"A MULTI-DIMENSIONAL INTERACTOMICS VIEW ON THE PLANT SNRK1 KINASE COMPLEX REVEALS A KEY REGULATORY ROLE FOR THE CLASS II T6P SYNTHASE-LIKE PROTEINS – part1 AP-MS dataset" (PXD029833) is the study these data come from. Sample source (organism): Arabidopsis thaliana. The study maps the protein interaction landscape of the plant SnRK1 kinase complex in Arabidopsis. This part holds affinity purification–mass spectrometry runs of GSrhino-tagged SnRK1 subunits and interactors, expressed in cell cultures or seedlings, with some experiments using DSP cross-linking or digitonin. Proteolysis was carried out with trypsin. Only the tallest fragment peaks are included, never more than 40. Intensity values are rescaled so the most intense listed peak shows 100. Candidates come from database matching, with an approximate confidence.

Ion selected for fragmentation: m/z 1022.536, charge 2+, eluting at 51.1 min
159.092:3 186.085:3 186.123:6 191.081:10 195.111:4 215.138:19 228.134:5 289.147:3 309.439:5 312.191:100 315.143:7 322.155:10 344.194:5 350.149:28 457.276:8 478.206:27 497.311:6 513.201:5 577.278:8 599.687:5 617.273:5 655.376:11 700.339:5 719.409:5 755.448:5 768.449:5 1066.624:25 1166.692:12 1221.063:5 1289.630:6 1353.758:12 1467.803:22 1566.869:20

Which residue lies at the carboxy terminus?
Valine (V)

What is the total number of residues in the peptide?
Its length is 19 residues.

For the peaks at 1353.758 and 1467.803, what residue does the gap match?
Gap of 114.045 observed, consistent with residue mass 114.043 for asparagine (N).

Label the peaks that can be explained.
215.14 is y2; 312.19 is y3; 497.31 is y5; 655.38 is y7; 768.45 is y8; 1066.62 is y11; 1353.76 is y14; 1467.80 is y15; 1566.87 is y16; 350.15 is b2; 478.21 is b3; 577.28 is b4; 322.16 is a2; 186.09 is internal GQ; 186.12 is internal GK; 195.11 is internal PP; 228.13 is internal QV; 315.14 is internal WQ; 344.19 is internal SAGK; 159.09 is imm. W

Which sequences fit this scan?
YWQVNGMVGQLLSAGKPPV (very high)